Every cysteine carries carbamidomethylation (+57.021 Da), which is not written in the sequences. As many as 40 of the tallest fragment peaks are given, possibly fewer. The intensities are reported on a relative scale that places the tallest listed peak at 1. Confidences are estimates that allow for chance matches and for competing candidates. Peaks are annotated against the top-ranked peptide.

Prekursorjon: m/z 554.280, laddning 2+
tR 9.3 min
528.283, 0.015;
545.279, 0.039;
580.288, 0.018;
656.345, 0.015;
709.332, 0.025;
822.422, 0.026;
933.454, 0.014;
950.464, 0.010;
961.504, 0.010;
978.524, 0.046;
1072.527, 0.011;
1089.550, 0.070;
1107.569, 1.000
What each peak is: 580.288 y4 | 709.332 y5 | 822.422 y6 | 978.524 y7 | 528.283 b4 | 656.345 b5 | 933.454 b7 | 961.504 y7-NH3 | 545.279 p-H2O++ | 1107.569 p
Putative peptide: ERIEQYNR
Confidence in the match: 0.99
Mods: none
Chemical formula: C46H74N16O16
Theoretical neutral mass: 1106.5469 Da
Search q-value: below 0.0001
Taxon: Arabidopsis thaliana
Precursor neutral mass: 1106.545 Da
Order not shown by the fragments: Y6-N7

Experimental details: Organism: Arabidopsis thaliana. Seedling proteins extracted in sucrose/Tris buffer, anti-GFP magnetic bead immunoprecipitation, DTT reduction, iodoacetamide alkylation, trypsin digestion; Easy-nLC 1200 coupled to timsTOF Pro LC-MS/MS. Sample conditions: material: seedlings; time: 10 days; extract: anti-GFP immunoprecipitation. Proteins were digested with trypsin. Fragmentation: CID; instrument: timsTOF Pro.